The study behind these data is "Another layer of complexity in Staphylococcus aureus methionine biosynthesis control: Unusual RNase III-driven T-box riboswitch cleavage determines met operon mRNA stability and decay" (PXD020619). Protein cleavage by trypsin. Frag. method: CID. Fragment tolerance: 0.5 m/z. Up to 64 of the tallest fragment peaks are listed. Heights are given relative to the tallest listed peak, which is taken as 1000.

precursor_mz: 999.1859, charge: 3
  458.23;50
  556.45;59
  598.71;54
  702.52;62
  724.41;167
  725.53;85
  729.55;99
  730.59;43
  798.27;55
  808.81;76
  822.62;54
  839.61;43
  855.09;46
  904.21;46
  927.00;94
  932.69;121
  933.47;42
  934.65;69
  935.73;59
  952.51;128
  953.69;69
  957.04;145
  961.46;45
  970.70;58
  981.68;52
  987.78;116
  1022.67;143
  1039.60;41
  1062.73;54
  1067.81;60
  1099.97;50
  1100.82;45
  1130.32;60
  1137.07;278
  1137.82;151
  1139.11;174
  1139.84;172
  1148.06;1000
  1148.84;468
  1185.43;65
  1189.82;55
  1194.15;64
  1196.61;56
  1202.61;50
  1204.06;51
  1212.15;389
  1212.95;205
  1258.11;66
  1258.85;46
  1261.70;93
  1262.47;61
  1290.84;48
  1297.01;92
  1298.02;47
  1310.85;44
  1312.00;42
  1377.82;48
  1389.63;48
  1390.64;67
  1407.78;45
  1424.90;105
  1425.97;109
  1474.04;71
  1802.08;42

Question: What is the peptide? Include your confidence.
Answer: SNSDAVKPYINIVAVNDKDLDNKTYAK
How sure: 0.99
Close rivals: -

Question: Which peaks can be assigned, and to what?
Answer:
724.41: y6
839.61: y7 +D
952.51: y8 +L
1310.85: y11 +DKD
1424.90: y12 +N
904.21: y16++
1148.06: y20++
1212.15: y21++ +K
1297.01: y23++ +AV
702.52: b7
1022.67: b19++
1137.07: b21++ +LD
927.00: b25+++
458.23: b5-NH3
725.53: y6 iso1
953.69: y8 iso1
1312.00: y11 iso1

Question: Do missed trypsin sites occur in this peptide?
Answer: 2 (after K18 and K23).

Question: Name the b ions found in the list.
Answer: b7, b19, b21 and b25.